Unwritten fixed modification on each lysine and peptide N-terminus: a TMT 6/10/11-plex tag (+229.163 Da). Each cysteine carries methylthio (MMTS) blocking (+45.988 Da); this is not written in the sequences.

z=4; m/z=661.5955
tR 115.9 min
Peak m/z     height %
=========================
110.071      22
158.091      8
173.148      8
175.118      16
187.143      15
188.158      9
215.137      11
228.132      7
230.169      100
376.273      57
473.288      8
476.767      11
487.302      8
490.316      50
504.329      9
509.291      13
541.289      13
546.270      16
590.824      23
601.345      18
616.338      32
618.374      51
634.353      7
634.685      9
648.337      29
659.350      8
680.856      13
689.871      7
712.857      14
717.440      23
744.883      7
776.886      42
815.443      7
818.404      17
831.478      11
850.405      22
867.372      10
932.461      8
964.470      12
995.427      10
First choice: M[Oxidation]SMKEVDEQM[Oxidation]LNVQNK (prob. 0.55); else MSM[Oxidation]KEVDEQM[Oxidation]LNVQNK (prob. 0.40)
The doubt is over which residue is modified.
Neutral mass: 2642.353 Da
Interpreted peaks under the best match:
m/z 228.132: int LN
m/z 230.169: cleaved tag
m/z 376.273: y(1)
m/z 473.288: y(2)-NH3
m/z 476.767: b(4)^2
m/z 487.302: int KE
m/z 490.316: y(2)
m/z 541.289: b(5)^2
m/z 590.824: b(6)^2
m/z 601.345: y(3)-NH3
m/z 618.374: y(3)
m/z 648.337: b(7)^2
m/z 712.857: b(8)^2
m/z 717.440: y(4)
m/z 776.886: b(9)^2
m/z 831.478: y(5)
m/z 850.405: b(10)^2

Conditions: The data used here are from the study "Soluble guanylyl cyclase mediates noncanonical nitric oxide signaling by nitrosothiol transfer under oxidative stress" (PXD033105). Species listed for the study: Mus musculus and Rattus norvegicus. Proteins were cut into peptides with trypsin. Instrument used: Q Exactive HF.